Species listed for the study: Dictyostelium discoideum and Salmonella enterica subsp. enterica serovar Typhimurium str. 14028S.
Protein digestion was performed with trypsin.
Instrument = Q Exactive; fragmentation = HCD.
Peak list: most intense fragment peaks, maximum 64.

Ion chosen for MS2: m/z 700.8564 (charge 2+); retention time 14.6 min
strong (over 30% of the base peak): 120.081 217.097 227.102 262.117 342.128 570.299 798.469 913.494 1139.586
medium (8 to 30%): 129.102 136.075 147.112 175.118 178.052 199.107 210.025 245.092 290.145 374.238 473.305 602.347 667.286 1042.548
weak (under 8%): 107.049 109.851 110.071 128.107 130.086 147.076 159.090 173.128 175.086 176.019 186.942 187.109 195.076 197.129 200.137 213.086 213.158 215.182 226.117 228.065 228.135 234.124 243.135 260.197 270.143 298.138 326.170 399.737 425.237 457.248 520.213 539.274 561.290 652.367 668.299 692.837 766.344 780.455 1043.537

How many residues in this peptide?
Peptide length = 12 residues.

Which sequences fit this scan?
FNPEDPVEVNIK [99%]

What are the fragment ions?
imm. F (120.081); y1-H2O (129.102); y1-NH3 (130.086); y1 (147.112); internal PV (197.129); internal PE-CO (199.107); internal NI-CO (200.137); internal DP (213.086); internal PE (227.102); internal NI (228.135); a2 (234.124); b2-NH3 (245.092); y2 (260.197); b2 (262.117); internal PVE (326.170); internal PED (342.128); y3 (374.238); y7++ (399.737); internal PVEV (425.237); y8++ (457.248); y4 (473.305); y10-H2O++ (561.290); y10++ (570.299); y5 (602.347); internal PVEVNI (652.367); internal PEDPVE (667.286); y7-H2O (780.455); y7 (798.469); y8 (913.494); y10 (1139.586)

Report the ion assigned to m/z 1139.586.
You are looking at y10 at m/z 1139.586, which corresponds to the last 10 residues (PEDPVEVNIK), charge 1+.

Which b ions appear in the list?
b2.

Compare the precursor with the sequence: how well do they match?
With a calculated m/z of 700.8564, the error comes to -0.1 ppm.